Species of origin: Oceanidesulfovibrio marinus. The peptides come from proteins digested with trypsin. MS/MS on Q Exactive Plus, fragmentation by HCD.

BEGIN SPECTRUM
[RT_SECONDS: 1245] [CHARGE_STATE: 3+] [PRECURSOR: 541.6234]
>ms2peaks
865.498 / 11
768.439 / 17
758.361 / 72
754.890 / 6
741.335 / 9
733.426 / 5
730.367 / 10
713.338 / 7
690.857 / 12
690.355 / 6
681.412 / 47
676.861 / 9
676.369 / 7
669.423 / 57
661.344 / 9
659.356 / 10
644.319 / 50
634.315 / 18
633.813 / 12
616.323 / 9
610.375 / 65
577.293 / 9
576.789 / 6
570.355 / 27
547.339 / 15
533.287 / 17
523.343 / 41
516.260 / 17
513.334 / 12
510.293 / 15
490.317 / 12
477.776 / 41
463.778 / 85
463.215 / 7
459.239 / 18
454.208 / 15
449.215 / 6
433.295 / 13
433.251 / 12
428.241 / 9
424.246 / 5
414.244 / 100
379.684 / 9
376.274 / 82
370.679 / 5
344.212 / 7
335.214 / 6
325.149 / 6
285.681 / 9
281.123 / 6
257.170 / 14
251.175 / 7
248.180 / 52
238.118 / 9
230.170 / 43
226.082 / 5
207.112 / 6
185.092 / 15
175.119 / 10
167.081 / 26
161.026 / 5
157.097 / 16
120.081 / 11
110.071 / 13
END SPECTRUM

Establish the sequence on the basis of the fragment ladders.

The precursor at m/z 541.6234, charge 3+, has a neutral mass of 1621.848 Da.

The y series goes from the C-terminus, and its starting value is water plus a proton (19.018):
y1 376.274: +357.256 = K(+229.16)
y2 523.343: +147.069 = F
y3 610.375: +87.032 = S
y4 681.412: +71.037 = A
y5 768.439: +87.027 = S
y6 865.498: +97.059 = P
Step from the final y ion to the whole peptide (MH+): 757.36 = a stretch of undetermined residues

From the N-terminus, the b series, with one proton (1.007) as its origin:
b1 344.212: +343.205 = N with the terminal +229.16
b2 459.239: +115.027 = D
b3 516.260: +57.021 = G
b4 644.319: +128.059 = Q
b5 758.361: +114.042 = N

Matched to [+229.1629]-NDGQNPSASFK[+229.1629], 1621.847 Da calc.

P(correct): 99%
Matched peaks: y1 (376.274) | b5 (758.361) | y3 (610.375) | b4 (644.319) | y4 (681.412) | intact tag (230.170) | y2 (523.343) | b2 (459.239) | y5 (768.439) | b3 (516.260) | y6 2+ (433.251) | y6 (865.498) | imm(F) (120.081) | a5 (730.367) | a4 (616.323) | b5-NH3 (741.335) | b1 (344.212) | y6-H2O 2+ (424.246)